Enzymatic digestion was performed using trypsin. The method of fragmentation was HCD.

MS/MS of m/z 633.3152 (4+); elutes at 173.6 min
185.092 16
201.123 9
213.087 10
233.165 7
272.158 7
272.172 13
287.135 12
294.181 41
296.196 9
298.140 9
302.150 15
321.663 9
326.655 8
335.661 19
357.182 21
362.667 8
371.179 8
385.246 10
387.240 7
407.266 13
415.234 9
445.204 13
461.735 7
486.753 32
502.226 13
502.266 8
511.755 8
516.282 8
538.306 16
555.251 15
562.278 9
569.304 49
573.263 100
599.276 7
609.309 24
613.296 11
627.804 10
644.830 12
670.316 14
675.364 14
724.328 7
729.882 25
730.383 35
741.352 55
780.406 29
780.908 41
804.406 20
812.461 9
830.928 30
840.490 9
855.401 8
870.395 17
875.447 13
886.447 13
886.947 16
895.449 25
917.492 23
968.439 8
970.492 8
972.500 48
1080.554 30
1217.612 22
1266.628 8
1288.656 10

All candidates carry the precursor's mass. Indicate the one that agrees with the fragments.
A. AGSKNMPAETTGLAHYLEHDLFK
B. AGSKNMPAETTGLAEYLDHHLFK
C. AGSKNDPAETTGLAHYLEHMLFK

AGSKNDPAETTGLAHYLEHMLFK, candidate C. b and y ions matched to peaks: 4 for A, 3 for B and 22 for C.

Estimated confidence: 99%
Annotated peaks: 185.092 -> int(DP-CO); 213.087 -> int(DP); 272.158 -> int(TGL); 287.135 -> b6++; 294.181 -> y2; 298.140 -> int(PAE); 326.655 -> b7-H2O++; 335.661 -> b7++; 362.667 -> b8-NH3++; 371.179 -> b8++; 407.266 -> y3; 445.204 -> int(SKND); 538.306 -> y4; 555.251 -> b6-H2O; 573.263 -> b6; 609.309 -> y9++; 644.830 -> y10++; 670.316 -> b7; 675.364 -> y5; 724.328 -> b8-NH3; 729.882 -> y12++; 730.383 -> y12++ M+1; 741.352 -> b8; 780.406 -> y13++; 780.908 -> y13++ M+1; 804.406 -> y6; 830.928 -> y14++; 870.395 -> b9; 886.447 -> y15-H2O++; 886.947 -> y15-H2O++ M+1; 895.449 -> y15++; 917.492 -> y7; 970.492 -> y17-H2O++; 1080.554 -> y8; 1217.612 -> y9; 1288.656 -> y10